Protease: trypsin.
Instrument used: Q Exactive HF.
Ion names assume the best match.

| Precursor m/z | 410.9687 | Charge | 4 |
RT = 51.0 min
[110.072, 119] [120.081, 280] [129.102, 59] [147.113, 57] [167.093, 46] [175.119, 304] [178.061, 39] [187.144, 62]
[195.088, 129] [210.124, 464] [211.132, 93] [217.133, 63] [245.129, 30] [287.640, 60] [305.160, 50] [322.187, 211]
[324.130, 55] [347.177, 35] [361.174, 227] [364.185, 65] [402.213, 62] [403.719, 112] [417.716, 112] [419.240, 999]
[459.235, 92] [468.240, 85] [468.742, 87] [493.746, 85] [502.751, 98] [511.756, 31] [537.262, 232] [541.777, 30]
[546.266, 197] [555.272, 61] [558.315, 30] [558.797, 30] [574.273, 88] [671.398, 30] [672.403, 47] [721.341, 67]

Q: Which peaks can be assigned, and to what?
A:
175.12,y1 +R
322.19,y2 +F
419.24,y3 +P
210.12,y3++
195.09,b2 +GH
324.13,b3 +E
574.27,b5 +IH
287.64,b5++
721.34,b6 +F
361.17,b6++
417.72,b7++ +I
468.24,b8++ +T
511.76,b9++ +S
555.27,b10++ +S
305.16,y2-NH3
459.24,b8-H2O++
502.75,b9-H2O++
546.27,b10-H2O++
167.09,a2
217.13,internal PF-CO
245.13,internal PF
110.07,imm(H)
120.08,imm(F)
468.74,b8++ M+1

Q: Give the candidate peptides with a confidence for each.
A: GHEIHFITSSIPFR
Confidence: 0.99

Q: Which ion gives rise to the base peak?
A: Identity of m/z 419.240: y3 - the last 3 residues (PFR), charge 1+.

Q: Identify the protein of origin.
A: N-acetyl-alpha-D-glucosaminyl L-malate synthase (bshA, P42982), residues 32 to 45.

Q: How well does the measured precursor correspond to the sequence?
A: The calculated m/z comes out at 410.9690, for an error of -0.8 ppm.